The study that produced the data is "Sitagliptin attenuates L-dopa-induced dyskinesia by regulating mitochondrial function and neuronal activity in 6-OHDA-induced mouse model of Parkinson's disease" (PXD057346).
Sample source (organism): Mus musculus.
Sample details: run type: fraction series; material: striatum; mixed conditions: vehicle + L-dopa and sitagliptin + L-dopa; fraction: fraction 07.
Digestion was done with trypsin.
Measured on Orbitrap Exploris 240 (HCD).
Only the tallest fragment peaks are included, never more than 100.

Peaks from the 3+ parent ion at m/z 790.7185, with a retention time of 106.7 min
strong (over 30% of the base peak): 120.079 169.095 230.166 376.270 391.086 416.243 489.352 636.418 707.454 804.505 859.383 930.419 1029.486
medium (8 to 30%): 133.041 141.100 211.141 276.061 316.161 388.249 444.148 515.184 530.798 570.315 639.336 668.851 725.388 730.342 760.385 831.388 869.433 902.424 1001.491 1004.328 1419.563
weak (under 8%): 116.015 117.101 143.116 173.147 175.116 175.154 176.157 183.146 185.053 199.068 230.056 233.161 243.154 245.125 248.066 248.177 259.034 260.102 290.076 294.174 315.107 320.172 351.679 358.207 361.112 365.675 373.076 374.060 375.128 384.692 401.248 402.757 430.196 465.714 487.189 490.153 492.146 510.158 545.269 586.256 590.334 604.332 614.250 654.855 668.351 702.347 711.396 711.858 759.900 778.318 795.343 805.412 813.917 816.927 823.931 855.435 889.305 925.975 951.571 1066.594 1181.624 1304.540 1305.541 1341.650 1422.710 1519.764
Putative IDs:
#1 [TMT6plex]-WPGC[Carbamidomethyl]EAVC[Carbamidomethyl]DDFPAFLK[TMT6plex] (99%)
Calculated monoisotopic mass: 2369.1590 Da
Precursor mass error: -10.7 ppm
Share of listed intensity explained: 79%
Bonds covered: 14 of 15
Protein's organism: Mus musculus
Fragment assignments: 120.079 [imm. F]; 133.041 [imm. C(cam)]; 141.100 [int(PA-CO)]; 169.095 [int(PA)]; 230.166 [cleaved tag]; 245.125 [int(FP)]; 248.066 [int(C[Carbamidomethyl]D-CO)]; 260.102 [int(VC[Carbamidomethyl])]; 276.061 [int(C[Carbamidomethyl]D)]; 290.076 [int(C[Carbamidomethyl]E)]; 315.107 [int(PGC[Carbamidomethyl])]; 316.161 [int(FPA)]; 361.112 [int(C[Carbamidomethyl]EA)]; 375.128 [int(VC[Carbamidomethyl]D)]; 376.270 [y1]; 388.249 [a1]; 391.086 [int(C[Carbamidomethyl]DD)]; 402.757 [y5++]; 416.243 [b1]; 444.148 [int(PGC[Carbamidomethyl]E)]; 489.352 [y2]; 490.153 [int(VC[Carbamidomethyl]DD)]; 515.184 [int(PGC[Carbamidomethyl]EA)]; 570.315 [b3]; 614.250 [int(PGC[Carbamidomethyl]EAV)]; 636.418 [y3]; 702.347 [a4]; 707.454 [y4]; 711.858 [y10-H2O++]; 730.342 [b4]; 804.505 [y5]; 831.388 [a5]; 859.383 [b5]; 902.424 [a6]; 930.419 [b6]; 951.571 [y6]; 1001.491 [a7]; 1029.486 [b7]; 1066.594 [y7]; 1181.624 [y8]; 1304.540 [b9]; 1305.541 [b9 iso1]; 1341.650 [y9]; 1419.563 [b10]; 1422.710 [y10-H2O]